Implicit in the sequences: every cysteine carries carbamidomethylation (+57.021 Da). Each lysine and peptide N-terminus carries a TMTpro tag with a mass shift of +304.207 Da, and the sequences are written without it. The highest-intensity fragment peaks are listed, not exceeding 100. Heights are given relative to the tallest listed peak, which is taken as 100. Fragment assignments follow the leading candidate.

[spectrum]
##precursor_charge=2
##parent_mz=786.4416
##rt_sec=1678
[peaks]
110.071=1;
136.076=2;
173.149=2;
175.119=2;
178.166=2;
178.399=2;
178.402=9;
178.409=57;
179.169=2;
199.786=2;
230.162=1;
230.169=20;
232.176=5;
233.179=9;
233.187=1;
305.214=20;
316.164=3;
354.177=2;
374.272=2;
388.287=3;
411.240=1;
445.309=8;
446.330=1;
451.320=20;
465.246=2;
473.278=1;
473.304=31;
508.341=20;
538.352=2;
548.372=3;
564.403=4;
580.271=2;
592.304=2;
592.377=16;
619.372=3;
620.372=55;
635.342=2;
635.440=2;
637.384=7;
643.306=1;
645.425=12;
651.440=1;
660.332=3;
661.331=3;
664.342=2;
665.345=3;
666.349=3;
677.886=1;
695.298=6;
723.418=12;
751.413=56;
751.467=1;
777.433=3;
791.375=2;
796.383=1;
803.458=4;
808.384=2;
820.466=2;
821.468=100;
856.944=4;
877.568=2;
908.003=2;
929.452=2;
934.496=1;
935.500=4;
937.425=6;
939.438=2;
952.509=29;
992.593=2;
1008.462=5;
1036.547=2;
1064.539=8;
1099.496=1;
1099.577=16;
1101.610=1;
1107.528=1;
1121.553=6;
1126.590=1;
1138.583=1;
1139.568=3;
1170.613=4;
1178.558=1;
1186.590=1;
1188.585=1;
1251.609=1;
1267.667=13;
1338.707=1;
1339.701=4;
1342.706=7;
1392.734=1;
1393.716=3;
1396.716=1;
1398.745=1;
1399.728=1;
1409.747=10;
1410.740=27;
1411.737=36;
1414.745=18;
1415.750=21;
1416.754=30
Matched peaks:
| m/z | ion |
|---|---|
| 451.320 | y1 +K |
| 508.341 | y2 +G |
| 637.384 | y3 +E |
| 821.468 | y5 +PS |
| 411.240 | y5++ |
| 952.509 | y6 +M |
| 1099.577 | y7 +F |
| 1170.613 | y8 +A |
| 473.304 | b2 +PA |
| 620.372 | b3 +F |
| 751.413 | b4 +M |
| 935.500 | b6 +PS |
| 1064.539 | b7 +E |
| 1121.553 | b8 +G |
| 619.372 | y3-H2O |
| 803.458 | y5-H2O |
| 934.496 | y6-H2O |
| 374.272 | a1 |
| 445.309 | a2 |
| 592.377 | a3 |
| 723.418 | a4 |
| 1036.547 | a7 |
| 777.433 | prec-H2O++ |
| 305.214 | whole tag |
Candidate: PAFMPSEGK
ID confidence: 0.99
Calculated monoisotopic mass: 1570.8674 Da | Matched intensity: 52% | Precursor neutral mass: 1570.869 Da | Order not shown by the fragments: P5-S6

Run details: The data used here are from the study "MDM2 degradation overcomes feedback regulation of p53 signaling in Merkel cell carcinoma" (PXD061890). Species of origin: Homo sapiens. The proteins had been digested by trypsin. The spectra come from Orbitrap Fusion Lumos, and fragmentation was by HCD.